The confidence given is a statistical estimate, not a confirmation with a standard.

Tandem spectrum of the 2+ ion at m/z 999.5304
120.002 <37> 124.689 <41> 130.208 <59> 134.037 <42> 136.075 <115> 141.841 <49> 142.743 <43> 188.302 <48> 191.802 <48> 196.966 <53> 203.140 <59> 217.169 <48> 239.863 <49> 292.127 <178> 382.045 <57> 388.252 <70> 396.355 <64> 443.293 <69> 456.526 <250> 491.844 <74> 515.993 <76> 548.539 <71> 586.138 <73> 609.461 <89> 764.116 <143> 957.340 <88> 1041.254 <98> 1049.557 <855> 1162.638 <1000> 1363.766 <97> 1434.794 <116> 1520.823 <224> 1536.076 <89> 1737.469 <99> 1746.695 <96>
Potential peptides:
1) SVYQSASLIAQDISFQLK	toss-up
Precursor neutral mass: 1997.046 Da
Ion assignments: 136.075 = imm(Y), 292.127 = internal-YQ, 388.252 = y3, 1049.557 = y9, 1162.638 = y10, 1520.823 = y14

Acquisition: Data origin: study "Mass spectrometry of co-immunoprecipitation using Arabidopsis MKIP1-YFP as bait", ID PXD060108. The sample was taken from Arabidopsis thaliana. Experimental condition: strain: Col-0; extract: anti-YFP co-immunoprecipitate. Proteins were proteolysed with trypsin. Analysis was carried out on Q Exactive. Processing: isotope clusters collapsed and converted to charge 1; other peaks left as measured.